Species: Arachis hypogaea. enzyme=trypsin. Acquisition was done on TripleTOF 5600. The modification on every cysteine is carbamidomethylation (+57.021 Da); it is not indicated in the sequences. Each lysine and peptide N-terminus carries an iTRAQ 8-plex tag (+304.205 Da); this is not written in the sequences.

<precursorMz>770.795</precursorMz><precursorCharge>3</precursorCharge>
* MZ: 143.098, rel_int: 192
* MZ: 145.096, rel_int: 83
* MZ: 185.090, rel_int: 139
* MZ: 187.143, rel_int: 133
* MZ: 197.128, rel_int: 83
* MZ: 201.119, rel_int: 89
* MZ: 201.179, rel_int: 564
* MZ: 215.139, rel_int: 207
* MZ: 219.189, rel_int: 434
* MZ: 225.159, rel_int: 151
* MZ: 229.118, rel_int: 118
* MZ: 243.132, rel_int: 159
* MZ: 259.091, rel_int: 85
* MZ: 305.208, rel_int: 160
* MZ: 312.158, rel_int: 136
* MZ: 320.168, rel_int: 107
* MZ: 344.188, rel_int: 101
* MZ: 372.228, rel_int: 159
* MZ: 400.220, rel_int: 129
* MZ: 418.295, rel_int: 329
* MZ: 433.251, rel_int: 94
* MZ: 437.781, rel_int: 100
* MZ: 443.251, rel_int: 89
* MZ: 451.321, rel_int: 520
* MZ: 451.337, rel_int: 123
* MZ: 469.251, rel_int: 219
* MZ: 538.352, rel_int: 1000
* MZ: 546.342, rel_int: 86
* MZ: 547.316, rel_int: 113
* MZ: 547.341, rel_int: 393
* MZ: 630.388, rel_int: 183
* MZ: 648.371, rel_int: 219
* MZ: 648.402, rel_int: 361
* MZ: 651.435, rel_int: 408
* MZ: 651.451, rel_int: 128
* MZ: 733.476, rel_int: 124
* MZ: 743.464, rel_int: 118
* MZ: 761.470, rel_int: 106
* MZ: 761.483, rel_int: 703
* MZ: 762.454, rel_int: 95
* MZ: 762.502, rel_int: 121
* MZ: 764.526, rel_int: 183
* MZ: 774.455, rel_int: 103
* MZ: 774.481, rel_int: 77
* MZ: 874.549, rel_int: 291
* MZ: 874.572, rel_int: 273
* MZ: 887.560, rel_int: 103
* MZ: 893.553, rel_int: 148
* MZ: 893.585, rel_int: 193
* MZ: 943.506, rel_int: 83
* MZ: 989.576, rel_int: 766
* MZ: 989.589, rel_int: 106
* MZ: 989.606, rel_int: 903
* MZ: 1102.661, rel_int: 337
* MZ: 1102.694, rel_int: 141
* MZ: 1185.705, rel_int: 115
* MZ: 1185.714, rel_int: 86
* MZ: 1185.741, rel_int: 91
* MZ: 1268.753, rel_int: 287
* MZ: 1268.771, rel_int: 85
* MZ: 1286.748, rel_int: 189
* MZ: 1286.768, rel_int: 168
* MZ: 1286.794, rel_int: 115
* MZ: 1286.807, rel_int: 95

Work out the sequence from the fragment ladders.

For the precursor at m/z 770.795 in charge state 3+, the neutral mass is 2309.363 Da.

From a start of water plus a proton (19.018), the y ions read from the C-terminal end:
y1 451.321: +432.303 = K(+304.21)
y2 538.352: +87.031 = S
y3 651.435: +113.083 = L/I
y4 764.526: +113.091 = L/I
y5 893.553: +129.027 = E
Last y -> MH+ (whole peptide): 1416.82 = a gap, left open

b fragments, read from the N-terminus, starting with one proton (1.007):
b1 418.295: +417.288 = L/I with the terminal +304.21
b2 547.341: +129.046 = E
b4 761.470: +214.129 = a gap (could be L/I + T, in either order)
b5 874.549: +113.079 = L/I
b6 989.576: +115.027 = D
b7 1102.661: +113.085 = L/I

Given the precursor mass, the b ion at 1102.661 and the y ion at 893.553 break bonds that are 315.16 apart: a gap, left open

Combined: LE(214.129 Da)LDL(315.16 Da)ELLSK. These steps give only the mass of each gap. Each L may be isoleucine.

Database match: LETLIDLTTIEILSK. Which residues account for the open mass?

214.129 Da is TL, whose residues add up to 214.132.
315.16 Da is TTI, whose residues add up to 315.179.
Its calculated mass is 2309.392 Da, and the precursor gives 2309.363.

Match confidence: confident
What each peak is: 538.352: y2+, 989.606: y6-NH3+, 989.576: b6+, 451.321: y1+, 651.435: y3+, 547.341: b2+, 1102.661: b7+, 418.295: b1+, 874.549: b5+, 215.139: internal TL, 1286.748: b9-H2O+, 764.526: y4+, 630.388: b3-H2O+, 243.132: internal IE, 893.553: y5+, 187.143: internal TL-CO, 733.476: a4+, 743.464: b4-H2O+, 229.118: internal ID, 1185.705: b8-H2O+, 761.470: b4+, 443.251: internal TLID, 197.128: internal TL-H2O